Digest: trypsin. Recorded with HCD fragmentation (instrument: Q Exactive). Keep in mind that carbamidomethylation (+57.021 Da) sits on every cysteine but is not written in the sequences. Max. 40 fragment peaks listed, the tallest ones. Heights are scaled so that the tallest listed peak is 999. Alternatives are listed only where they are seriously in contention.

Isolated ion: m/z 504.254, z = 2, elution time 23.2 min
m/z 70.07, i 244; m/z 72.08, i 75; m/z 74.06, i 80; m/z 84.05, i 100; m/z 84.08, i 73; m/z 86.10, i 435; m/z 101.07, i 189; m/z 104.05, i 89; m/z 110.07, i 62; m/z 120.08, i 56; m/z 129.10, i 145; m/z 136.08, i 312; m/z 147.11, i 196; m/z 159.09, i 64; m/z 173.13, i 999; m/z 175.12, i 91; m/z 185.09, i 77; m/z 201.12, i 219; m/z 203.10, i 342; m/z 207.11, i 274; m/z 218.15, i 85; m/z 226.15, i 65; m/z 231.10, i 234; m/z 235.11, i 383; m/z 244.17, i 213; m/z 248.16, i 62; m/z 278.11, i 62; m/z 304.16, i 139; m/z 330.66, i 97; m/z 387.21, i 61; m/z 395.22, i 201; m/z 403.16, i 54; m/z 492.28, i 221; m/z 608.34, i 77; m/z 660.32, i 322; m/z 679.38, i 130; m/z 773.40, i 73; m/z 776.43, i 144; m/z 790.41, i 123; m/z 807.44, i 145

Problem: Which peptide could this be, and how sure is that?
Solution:
1. YALPEDATK, probability 98%

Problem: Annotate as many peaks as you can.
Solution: 70.07: imm(P), 74.06: imm(T), 84.05: imm(E-H2O), 84.08: imm(K-NH3), 86.10: imm(L/I), 129.10: y1-H2O, 136.08: imm(Y), 147.11: y1, 207.11: a2, 235.11: b2, 248.16: y2, 330.66: y6++, 387.21: y7++, 660.32: y6, 773.40: y7
Probably mixed in: SIQAYNIAK (2+, m/z 504.28): 201.12: b2, 218.15: y2, 608.34: y5, 679.38: y6, 790.41: b7, 807.44: y7